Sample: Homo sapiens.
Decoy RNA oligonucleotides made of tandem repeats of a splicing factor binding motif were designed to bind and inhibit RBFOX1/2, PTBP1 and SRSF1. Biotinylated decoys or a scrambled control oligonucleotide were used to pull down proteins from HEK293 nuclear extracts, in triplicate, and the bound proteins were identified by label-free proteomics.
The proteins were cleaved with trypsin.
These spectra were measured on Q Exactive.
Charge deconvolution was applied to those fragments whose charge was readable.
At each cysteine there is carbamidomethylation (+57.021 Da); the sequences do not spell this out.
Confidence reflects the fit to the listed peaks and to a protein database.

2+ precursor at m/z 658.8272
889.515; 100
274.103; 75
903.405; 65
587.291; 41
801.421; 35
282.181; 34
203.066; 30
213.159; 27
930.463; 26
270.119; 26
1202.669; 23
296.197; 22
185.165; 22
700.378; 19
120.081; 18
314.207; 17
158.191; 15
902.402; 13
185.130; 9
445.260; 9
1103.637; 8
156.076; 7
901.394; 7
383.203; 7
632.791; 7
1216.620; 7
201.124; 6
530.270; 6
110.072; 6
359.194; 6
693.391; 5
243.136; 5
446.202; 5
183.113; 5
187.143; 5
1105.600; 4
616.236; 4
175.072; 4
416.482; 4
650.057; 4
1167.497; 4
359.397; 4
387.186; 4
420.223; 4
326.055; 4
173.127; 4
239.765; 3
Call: SDALETLGFLNH
Confidence: secure, 99%
Not ruled out: none
Calculated monoisotopic mass: 1315.6408 Da | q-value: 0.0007 | Organism: Homo sapiens | Measured neutral mass: 1315.640 Da | Termini: one end was not made by the enzyme
Explained peaks: 110.072 Imm-H, 120.081 Imm-F, 156.076 y1, 175.072 a2, 203.066 b2, 270.119 y2, 274.103 b3, 359.194 a4, 383.203 y3, 387.186 b4, 530.270 y4, 587.291 y5, 700.378 y6, 801.421 y7, 930.463 y8